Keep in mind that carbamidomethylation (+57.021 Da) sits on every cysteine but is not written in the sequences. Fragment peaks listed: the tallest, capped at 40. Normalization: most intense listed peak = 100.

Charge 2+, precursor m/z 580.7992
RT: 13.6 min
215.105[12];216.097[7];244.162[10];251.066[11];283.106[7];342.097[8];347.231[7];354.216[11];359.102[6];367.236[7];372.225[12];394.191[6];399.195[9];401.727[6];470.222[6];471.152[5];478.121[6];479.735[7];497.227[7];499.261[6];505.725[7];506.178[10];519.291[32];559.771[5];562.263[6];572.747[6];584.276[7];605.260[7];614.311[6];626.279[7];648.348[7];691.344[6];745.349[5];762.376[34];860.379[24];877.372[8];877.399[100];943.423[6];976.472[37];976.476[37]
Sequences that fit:
1) ALVDNEFQPK 0.99
Mods: none; Explained intensity: 55%; Bonds covered: 7 of 9; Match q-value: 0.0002; Protein match: Oxysterol-binding protein homolog 2 (OSH2, Q12451); Location: 38-47; Species: Saccharomyces cerevisiae
Interpreted peaks:
244.162  y2
354.216  y3-H2O
372.225  y3
479.735  y8-H2O^2
519.291  y4
648.348  y5
745.349  y6-NH3
762.376  y6
860.379  y7-NH3
877.399  y7
976.472  y8

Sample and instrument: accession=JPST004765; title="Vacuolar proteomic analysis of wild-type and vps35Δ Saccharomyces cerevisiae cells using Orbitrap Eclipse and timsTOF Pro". Sample origin: Saccharomyces cerevisiae. Label-free proteomics of vacuoles isolated from wild-type and vps35Δ (retromer-deficient) Saccharomyces cerevisiae BY4741 cells harvested at stationary phase. The aim is to identify retromer cargoes that accumulate on vacuoles when retromer fails and that promote vacuolar membrane curvature linked to lipid droplet degradation. Proteins were proteolysed with trypsin.